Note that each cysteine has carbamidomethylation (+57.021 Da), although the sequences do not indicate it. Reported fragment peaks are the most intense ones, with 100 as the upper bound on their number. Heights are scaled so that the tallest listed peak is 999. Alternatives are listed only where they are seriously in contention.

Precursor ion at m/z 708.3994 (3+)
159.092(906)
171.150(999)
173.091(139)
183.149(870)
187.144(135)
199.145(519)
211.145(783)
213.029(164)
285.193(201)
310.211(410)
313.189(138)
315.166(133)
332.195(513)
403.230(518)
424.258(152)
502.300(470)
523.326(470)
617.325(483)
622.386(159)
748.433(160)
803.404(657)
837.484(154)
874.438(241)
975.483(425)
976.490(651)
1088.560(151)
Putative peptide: VVPIVGGVVGSALTAWDVANAK
Est. probability: 90%
Also possible: none found
Molecular formula: C97H159N25O28
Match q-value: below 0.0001
Order not fixed by the main ion series: P3-G7, V8-A12, N20-K22
Peak annotations: 171.150 a2 | 159.092 W immonium | 183.149 PI-CO internal | 211.145 PI internal | 803.404 y7 | 199.145 b2 | 403.230 y4 | 332.195 y3 | 617.325 y6 | 502.300 y5 | 523.326 PIVGGV internal | 975.483 y9 | 310.211 VPI internal | 874.438 y8 | 622.386 b7 | 424.258 PIVGG internal | 1088.560 y10 | 173.091 TA internal | 313.189 VGGV internal | 315.166 y3-NH3

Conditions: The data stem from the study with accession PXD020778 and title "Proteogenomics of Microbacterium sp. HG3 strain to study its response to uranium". The sample was sourced from Microbacterium sp. The sample: strain: HG3. Proteins were cut into peptides with trypsin. For these measurements the instrument was Q Exactive HF.